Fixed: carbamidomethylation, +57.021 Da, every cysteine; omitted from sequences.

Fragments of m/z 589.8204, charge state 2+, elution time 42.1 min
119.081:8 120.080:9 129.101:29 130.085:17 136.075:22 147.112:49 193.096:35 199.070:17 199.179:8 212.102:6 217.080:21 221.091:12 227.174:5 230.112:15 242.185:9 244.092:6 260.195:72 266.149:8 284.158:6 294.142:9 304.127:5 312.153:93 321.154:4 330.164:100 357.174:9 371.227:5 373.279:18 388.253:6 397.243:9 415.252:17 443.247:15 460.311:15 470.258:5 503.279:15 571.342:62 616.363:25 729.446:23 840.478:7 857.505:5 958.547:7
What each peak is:
147.112,y1 +K
260.195,y2 +L
388.253,y3 +Q
503.279,y4 +D
616.363,y5 +I
729.446,y6 +I
857.505,y7 +Q
958.547,y8 +T
221.091,b2 +GY
129.101,y1-H2O
130.085,y1-NH3
242.185,y2-H2O
371.227,y3-NH3
840.478,y7-NH3
304.127,b3-H2O
193.096,a2
294.142,a3
357.174,IDQ internal
470.258,QIID internal
136.075,Y immonium
Suggested sequence: GYTQIIDQLK
Estimated confidence: secure, 99%
Alternatives: none found
Modifications: none
Chemical formula: C53H87N13O17
Calculated mass: 1177.6343 Da
Matched intensity: 45%
Cleavages seen: 8 of 9
Observed mass: 1177.626 Da

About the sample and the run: The sample was digested using trypsin. Which instrument and fragmentation? Orbitrap Exploris 480 and HCD.